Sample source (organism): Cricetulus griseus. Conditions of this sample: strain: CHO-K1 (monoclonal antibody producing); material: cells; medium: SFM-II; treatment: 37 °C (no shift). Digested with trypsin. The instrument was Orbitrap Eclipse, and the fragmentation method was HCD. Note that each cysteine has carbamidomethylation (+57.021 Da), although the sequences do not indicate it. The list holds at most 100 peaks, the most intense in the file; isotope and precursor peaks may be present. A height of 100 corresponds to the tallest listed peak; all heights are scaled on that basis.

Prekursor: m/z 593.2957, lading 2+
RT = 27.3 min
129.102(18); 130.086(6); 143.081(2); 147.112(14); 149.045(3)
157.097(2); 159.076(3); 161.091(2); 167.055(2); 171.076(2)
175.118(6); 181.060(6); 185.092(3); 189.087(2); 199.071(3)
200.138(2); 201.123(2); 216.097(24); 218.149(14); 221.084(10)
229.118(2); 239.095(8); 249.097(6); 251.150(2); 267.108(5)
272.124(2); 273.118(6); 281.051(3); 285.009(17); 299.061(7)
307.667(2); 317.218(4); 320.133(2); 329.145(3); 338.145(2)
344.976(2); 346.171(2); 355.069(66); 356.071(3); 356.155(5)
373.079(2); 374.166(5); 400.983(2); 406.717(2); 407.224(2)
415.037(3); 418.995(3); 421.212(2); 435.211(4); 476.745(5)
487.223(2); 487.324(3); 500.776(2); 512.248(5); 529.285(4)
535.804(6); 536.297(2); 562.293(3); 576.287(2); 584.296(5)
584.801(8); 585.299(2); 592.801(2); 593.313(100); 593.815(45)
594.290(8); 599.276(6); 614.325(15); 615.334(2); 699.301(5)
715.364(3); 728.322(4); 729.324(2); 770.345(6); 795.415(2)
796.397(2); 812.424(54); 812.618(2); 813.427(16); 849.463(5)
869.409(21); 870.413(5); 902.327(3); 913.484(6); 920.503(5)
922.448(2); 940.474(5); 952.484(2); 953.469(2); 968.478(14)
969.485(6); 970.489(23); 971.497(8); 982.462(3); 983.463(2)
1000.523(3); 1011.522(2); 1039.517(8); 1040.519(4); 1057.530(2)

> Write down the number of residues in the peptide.
A total of 11 residues.

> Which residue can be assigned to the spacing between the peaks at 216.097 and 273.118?
The difference is 57.021, which corresponds to glycine (G), residue mass 57.021.

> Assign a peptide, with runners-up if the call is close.
#1 SQGTPTPVQDR | 99%

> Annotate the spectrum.
y7 812.424; b2 216.097; y9 970.489; y7 iso1 813.427; y5 614.325; y9 iso1 971.497; b3 273.118; y8 913.484; y1 175.118; b4 374.166; y9-H2O 2+ 476.745; b4-H2O 356.155; prec-H2O 2+ 584.296; b2-NH3 199.071; y6 715.364; y7 2+ 406.717; y5 iso1 615.334; y5 2+ 307.667; y9-H2O 952.484; y9-NH3 953.469; a4 346.171
Further peaks fit a co-eluting peptide: DASGRPDAVVAK/2 at m/z 593.31, with y1 147.112; y2 218.149; y3 317.218; b5 487.223; y5 487.324; b7 699.301; b8 770.345; b9 869.409; b10 968.478; b11 1039.517